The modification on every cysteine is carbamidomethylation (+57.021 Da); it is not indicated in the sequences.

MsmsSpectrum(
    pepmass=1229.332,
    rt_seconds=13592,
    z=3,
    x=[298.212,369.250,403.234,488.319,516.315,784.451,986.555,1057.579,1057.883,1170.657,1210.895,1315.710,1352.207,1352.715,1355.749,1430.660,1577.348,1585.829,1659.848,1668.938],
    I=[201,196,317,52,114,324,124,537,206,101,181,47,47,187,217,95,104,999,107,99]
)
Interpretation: ILAAFPEQLGAEKQVGDHLAELGQLATTPEANIIK
Confidence: 0.90
Mods: none | Calculated monoisotopic mass: 3684.9727 Da | Intensity explained: 81% | Backbone bonds with an ion: 10 of 34 | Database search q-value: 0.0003 | From protein: Isocitrate dehydrogenase [NADP] (idh, Q88FS1) | Protein positions: 49-83 | Protein's organism: Pseudomonas putida
Matched peaks:
ion	m/z
y7	784.45
y9	986.56
y10	1057.58
y11	1170.66
y13	1355.75
y16	1668.94
y26++	1352.21
y30++	1585.83
b3	298.21
b4	369.25
b5	516.32
y30-NH3++	1577.35
a5	488.32
int(LAAF)	403.23

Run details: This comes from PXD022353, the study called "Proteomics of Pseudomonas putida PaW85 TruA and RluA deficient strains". Organism(s): Pseudomonas putida KT2440. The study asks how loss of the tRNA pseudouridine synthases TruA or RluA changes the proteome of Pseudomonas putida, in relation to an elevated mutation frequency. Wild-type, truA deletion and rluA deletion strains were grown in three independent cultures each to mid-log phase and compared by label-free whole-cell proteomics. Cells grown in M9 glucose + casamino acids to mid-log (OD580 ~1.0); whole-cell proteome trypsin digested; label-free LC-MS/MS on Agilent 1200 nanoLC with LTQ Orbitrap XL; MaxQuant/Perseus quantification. The sample: strain: PaW85 (KT2440 isogenic); material: whole cells; genotype: rluA deletion; medium: M9 glucose + casamino acids; time: mid-log phase. Digest: trypsin. MS instrument: LTQ Orbitrap XL.